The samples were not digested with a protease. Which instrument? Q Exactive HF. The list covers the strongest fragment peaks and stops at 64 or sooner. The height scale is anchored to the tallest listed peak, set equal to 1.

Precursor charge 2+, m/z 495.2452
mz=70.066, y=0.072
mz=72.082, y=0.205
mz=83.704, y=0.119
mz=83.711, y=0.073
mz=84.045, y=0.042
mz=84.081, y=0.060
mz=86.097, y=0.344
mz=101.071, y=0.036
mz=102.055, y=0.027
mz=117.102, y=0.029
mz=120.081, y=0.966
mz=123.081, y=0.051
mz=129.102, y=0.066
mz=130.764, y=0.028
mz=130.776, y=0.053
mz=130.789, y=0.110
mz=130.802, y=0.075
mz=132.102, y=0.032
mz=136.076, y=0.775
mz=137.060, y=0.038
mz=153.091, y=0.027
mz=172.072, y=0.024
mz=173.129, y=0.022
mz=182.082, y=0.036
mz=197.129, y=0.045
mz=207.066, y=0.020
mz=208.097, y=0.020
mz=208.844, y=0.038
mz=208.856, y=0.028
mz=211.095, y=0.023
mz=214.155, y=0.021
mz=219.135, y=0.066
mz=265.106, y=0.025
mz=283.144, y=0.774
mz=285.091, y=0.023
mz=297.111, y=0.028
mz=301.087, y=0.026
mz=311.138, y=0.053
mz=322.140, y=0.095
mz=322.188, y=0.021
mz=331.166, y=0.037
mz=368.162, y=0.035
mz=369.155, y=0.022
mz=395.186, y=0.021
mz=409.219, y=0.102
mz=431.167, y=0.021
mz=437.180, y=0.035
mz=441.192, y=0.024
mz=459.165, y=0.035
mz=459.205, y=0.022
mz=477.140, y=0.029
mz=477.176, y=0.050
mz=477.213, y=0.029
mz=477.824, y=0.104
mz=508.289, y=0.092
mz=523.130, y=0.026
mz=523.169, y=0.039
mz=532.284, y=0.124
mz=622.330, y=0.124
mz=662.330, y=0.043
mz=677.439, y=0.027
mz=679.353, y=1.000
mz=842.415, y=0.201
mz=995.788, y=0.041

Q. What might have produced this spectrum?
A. FYGNVSRF (firm)

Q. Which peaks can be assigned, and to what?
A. 72.082 [imm. V], 120.081 [imm. F], 136.076 [imm. Y], 172.072 [int. GN], 283.144 [a2], 311.138 [b2], 322.188 [y2], 368.162 [b3], 409.219 [y3], 508.289 [y4], 622.330 [y5], 662.330 [y6-NH3], 679.353 [y6], 842.415 [y7]

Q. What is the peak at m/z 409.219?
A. The signal at m/z 409.219 is annotated y3: the last 3 residues (SRF), charge 1+.

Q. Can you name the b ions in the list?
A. b2 and b3.